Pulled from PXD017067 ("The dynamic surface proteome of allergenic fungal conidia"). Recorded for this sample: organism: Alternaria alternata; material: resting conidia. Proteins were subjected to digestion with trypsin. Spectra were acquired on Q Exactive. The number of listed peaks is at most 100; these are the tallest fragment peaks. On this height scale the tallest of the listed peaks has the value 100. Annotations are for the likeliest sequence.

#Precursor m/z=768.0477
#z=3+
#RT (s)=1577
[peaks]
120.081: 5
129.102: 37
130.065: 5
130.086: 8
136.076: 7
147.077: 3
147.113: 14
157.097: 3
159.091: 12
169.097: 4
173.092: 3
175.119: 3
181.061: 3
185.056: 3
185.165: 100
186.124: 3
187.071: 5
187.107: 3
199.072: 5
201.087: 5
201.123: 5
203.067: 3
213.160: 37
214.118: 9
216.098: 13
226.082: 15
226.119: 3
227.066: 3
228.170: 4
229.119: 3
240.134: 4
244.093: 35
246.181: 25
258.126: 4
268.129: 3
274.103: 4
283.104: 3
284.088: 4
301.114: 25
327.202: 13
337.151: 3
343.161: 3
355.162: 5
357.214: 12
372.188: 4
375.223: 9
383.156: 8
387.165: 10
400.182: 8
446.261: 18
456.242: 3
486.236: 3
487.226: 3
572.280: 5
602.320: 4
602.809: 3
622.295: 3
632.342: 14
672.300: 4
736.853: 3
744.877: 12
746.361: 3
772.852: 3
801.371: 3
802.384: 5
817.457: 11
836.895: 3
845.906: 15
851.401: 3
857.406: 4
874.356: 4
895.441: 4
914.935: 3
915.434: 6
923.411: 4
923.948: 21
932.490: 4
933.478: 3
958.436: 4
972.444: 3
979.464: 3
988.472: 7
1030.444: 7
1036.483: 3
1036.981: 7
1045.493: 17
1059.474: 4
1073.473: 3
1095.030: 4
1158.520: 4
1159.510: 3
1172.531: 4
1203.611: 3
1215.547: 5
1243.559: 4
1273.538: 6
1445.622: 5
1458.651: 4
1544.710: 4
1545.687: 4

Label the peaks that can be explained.
185.17 -> a2, 129.10 -> y1-H2O, 213.16 -> b2, 244.09 -> internal NE, 246.18 -> y2, 301.11 -> internal NEG, 923.95 -> y17++, 446.26 -> y4, 1045.49 -> y19++, 845.91 -> y15++, 226.08 -> internal NE-H2O, 632.34 -> y5, 147.11 -> y1, 216.10 -> internal NE-CO, 327.20 -> b3, 159.09 -> imm(W), 357.21 -> y3-H2O, 744.88 -> y13++, 817.46 -> y7, 387.17 -> internal DRD, 375.22 -> y3, 214.12 -> internal VN, 400.18 -> internal VNEG, 130.09 -> y1-NH3, 1036.98 -> y19-NH3++, 988.47 -> y18++, 915.43 -> y17-NH3++, 201.09 -> internal AE, 802.38 -> y14++, 187.07 -> internal EG, 201.12 -> internal EV-CO, 228.17 -> y2-H2O, 1095.03 -> y20++, 274.10 -> internal SDA, 169.10 -> internal VS-H2O, 932.49 -> y8, 895.44 -> y16++, 1203.61 -> y10, 157.10 -> internal GV, 229.12 -> internal EV, 343.16 -> internal VNE, 979.46 -> y18-H2O++, 836.90 -> y15-H2O++, 283.10 -> internal NEG-H2O, 203.07 -> internal SD, 173.09 -> internal AE-CO, 1036.48 -> y19-H2O++, 185.06 -> internal SD-H2O, 186.12 -> internal GK, 487.23 -> internal DGKW, 456.24 -> b4, 486.24 -> internal WAEV, 187.11 -> internal VS

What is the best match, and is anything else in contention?
IVNEGVSDAVDRDDGKWAEVK, 0.99

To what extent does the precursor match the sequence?
The error is -1.1 ppm relative to the theoretical m/z of 768.0485.